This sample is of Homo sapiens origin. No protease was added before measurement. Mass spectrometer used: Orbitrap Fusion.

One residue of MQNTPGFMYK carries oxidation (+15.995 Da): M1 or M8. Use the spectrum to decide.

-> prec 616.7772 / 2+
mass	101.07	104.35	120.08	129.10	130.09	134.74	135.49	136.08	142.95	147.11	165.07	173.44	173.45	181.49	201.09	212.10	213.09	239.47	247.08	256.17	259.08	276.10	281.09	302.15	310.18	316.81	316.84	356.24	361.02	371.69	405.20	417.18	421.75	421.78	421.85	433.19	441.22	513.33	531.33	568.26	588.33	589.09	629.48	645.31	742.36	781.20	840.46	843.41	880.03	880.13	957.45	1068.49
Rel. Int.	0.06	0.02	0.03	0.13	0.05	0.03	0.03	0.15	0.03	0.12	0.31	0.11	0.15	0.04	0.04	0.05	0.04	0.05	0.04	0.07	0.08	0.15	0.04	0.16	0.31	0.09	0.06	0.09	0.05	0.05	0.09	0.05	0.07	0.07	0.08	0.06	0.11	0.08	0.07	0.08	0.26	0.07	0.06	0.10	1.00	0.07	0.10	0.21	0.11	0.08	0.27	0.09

Compatible with y6 at 742.36, y7 at 843.41 and y8 at 957.45: M1. Not compatible: M8. The site is M1, and the peptide is written M[+15.9949]QNTPGFMYK.

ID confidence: secure, 99%
Annotation: Q immonium (101.07); F immonium (120.08); y1-H2O (129.10); y1-NH3 (130.09); Y immonium (136.08); y1 (147.11); b2-CH4SO (212.10); b2-NH3 (259.08); b2 (276.10); int PGF (302.15); y2 (310.18); y6²⁺ (371.69); int PGFM (433.19); y3 (441.22); y5 (645.31); y6 (742.36); y7 (843.41); y8 (957.45); y9-NH3 (1068.49)